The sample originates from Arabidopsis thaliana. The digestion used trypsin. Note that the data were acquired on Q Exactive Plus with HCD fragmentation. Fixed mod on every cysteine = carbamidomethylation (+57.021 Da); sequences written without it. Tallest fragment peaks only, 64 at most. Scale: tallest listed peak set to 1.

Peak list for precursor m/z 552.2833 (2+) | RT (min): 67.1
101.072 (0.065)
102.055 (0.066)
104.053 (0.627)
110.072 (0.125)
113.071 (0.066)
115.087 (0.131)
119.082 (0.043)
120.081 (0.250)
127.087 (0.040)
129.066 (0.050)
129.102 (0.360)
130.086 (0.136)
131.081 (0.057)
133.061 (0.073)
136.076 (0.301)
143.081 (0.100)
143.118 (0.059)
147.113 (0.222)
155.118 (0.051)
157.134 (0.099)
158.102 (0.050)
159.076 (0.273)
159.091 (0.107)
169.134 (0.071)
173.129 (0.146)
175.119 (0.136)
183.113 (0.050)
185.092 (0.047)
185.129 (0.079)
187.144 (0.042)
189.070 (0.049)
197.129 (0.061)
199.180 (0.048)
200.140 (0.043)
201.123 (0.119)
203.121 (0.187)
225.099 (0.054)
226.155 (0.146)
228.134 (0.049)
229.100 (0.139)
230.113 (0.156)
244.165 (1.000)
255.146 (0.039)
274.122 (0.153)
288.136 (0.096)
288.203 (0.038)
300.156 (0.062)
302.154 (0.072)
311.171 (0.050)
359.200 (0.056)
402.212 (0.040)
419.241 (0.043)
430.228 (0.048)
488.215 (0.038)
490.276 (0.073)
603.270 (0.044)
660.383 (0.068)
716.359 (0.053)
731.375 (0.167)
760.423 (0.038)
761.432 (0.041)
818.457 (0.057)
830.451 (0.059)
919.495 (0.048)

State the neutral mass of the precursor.
1102.552 Da, where the mass equals 2 times (m/z − 1.00728).

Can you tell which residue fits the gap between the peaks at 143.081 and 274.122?
Delta = 131.041; match: methionine (M) (residue mass 131.040).

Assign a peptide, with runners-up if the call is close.
AAMVGMLADPK
ID confidence: 99%

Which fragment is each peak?
104.053  M immonium
115.087  a2
129.102  y1-H2O
130.086  y1-NH3
143.081  b2
147.113  y1
226.155  y2-H2O
244.165  y2
274.122  b3
288.136  internal-MVG
300.156  internal-LAD
302.154  internal-AMV
430.228  y4
731.375  y7
830.451  y8

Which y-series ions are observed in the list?
y1, y2, y4, y7 and y8.